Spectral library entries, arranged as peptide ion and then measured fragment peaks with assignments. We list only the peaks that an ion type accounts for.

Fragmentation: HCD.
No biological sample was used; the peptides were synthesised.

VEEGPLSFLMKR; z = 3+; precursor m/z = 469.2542
120.081 = 561 "Imm-F"; 127.086 = 156 "int. GP-CO"; 155.081 = 377 "int. GP"; 175.119 = 823 "y1"; 183.149 = 471 "int. PL-CO";
201.123 = 6357 "a2"; 211.144 = 251 "int. PL"; 229.118 = 4641 "b2"; 231.097 = 194 "int. EE-CO"; 241.081 = 345 "int. EE-H2O";
259.092 = 307 "int. EE"; 266.113 = 762 "int. EGP-H2O"; 268.164 = 212 "int. GPL"; 274.172 = 196 "y4++"; 284.123 = 311 "int. EGP";
303.213 = 520 "y2"; 316.114 = 140 "int. EEG"; 347.709 = 296 "y5++"; 350.204 = 324 "y9+++"; 358.160 = 297 "b3";
391.223 = 1028 "y6++"; 415.182 = 141 "b4"; 434.254 = 1241 "y3"; 447.765 = 307 "y7++"; 463.249 = 150 "prec-H2O+++";
487.286 = 218 "y8-H2O++"; 496.291 = 3445 "y8++"; 515.797 = 228 "y9-H2O++"; 524.801 = 6914 "y9++"; 547.338 = 1713 "y4";
580.318 = 6875 "y10-H2O++"; 589.323 = 10000 "y10++"; 644.839 = 4595 "y11-H2O++"; 653.844 = 5703 "y11++"; 694.407 = 2063 "y5";
763.432 = 160 "y6-H2O"; 781.438 = 3418 "y6"; 894.523 = 641 "y7"; 991.572 = 324 "y8"; 1048.594 = 372 "y9"
Reliability: very high

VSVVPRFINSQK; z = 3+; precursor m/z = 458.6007
120.081 = 192 "Imm-F"; 129.102 = 801 "y1-H2O"; 130.086 = 223 "y1-NH3"; 147.113 = 515 "y1"; 159.113 = 1432 "a2";
171.149 = 443 "int. VV-CO"; 187.107 = 1569 "b2"; 199.144 = 215 "int. VV"; 216.097 = 114 "int. SQ"; 258.144 = 147 "y2-NH3";
268.165 = 453 "b3-H2O"; 275.172 = 106 "y2"; 286.176 = 284 "b3"; 362.203 = 189 "y3"; 476.242 = 164 "y4";
486.768 = 287 "y8-NH3++"; 495.279 = 2776 "y8++"; 536.301 = 192 "y9-NH3++"; 544.814 = 2183 "y9++"; 585.836 = 208 "y10-NH3++";
594.348 = 4978 "y10++"; 628.859 = 578 "y11-H2O++"; 629.355 = 679 "y11-NH3++"; 637.864 = 10000 "y11++"; 972.529 = 235 "y8-NH3";
989.551 = 654 "y8"
Reliability: very high

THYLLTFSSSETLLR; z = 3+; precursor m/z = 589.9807
110.071 = 2136 "Imm-H"; 120.081 = 10000 "Imm-F"; 136.076 = 869 "Imm-Y"; 175.118 = 2356 "y1"; 239.114 = 3535 "b2";
288.204 = 775 "y2"; 401.290 = 622 "y3"; 402.178 = 2241 "b3"; 502.334 = 3201 "y4"; 515.263 = 2472 "b4";
628.345 = 1389 "b5"; 631.373 = 3381 "y5"; 711.382 = 2380 "b6-H2O"; 718.408 = 2910 "y6"; 729.393 = 1648 "b6";
805.443 = 3347 "y7"; 858.452 = 743 "b7-H2O"; 874.461 = 979 "y8-H2O"; 892.474 = 3098 "y8"; 1039.546 = 752 "y9"
Reliability: very high